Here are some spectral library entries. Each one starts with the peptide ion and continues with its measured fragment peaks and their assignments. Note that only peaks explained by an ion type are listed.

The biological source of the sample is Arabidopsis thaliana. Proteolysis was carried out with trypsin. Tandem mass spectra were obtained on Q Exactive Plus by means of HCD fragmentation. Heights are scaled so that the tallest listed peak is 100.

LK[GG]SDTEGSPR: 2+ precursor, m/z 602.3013
175.119 9 y1
255.144 2 y2-NH3
272.172 4 y2
356.230 12 b2
416.228 6 y4
536.760 4 y9-H2O++
545.273 9 y5
545.761 19 y9++
558.285 3 b4
641.329 3 b5-H2O
646.318 10 y6
761.337 11 y7
830.365 5 y8-H2O
848.376 100 y8
1090.521 4 y9
Posterior probability: 0.99

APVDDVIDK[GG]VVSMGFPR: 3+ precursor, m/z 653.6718
120.080 100 F immonium
141.101 26 a2
169.095 16 b2
175.118 38 y1
255.144 17 y2-NH3
272.171 21 y2
419.235 8 y3
457.238 9 DK[GG]V internal
476.262 13 y4
534.280 7 b9++
597.285 11 b6
607.293 13 y5
694.331 62 y6
710.378 9 b7
793.392 55 y7
846.435 24 y14++
892.463 12 y8
1067.528 9 b9
Posterior probability: 0.99

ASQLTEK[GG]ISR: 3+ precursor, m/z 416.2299
101.071 76 Q immonium
102.055 35 E immonium
131.081 56 a2
159.076 37 b2
175.119 100 y1
262.151 61 y2
269.124 12 b3-H2O
287.134 12 b3
375.234 62 y3
424.233 23 y6++
535.798 28 y8-H2O++
617.373 40 y4
746.415 25 y5
847.465 42 y6
960.539 19 y7
Posterior probability: 0.99

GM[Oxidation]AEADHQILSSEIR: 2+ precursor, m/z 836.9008
101.071 6 Q immonium
110.071 11 H immonium
175.119 16 y1
288.204 12 y2
574.290 4 y5-NH3
591.307 11 y5
704.387 11 y6
734.870 8 y13++
804.901 100 precursor-CH4SO++
817.467 9 y7
827.887 25 precursor-H2O++
828.400 19 precursor-NH3++
945.530 16 y8
1082.586 8 y9
1268.655 6 y11
Posterior probability: 0.99

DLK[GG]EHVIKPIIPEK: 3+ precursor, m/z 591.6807
102.055 16 E immonium
110.071 72 H immonium
129.102 100 y1-H2O
130.086 26 y1-NH3
147.113 57 y1
201.123 59 a2
229.118 11 b2
258.143 7 y2-H2O
348.717 21 y6++
366.178 8 EHV internal
373.207 51 y3
471.257 13 b3
486.292 7 y4
586.006 19 precursor-NH3+++
587.372 11 y10++
651.891 10 y11++
696.431 36 y6
772.967 27 y12++
824.528 8 y7
836.425 11 b6
931.499 21 b7-H2O
949.507 13 b7
Posterior probability: 0.99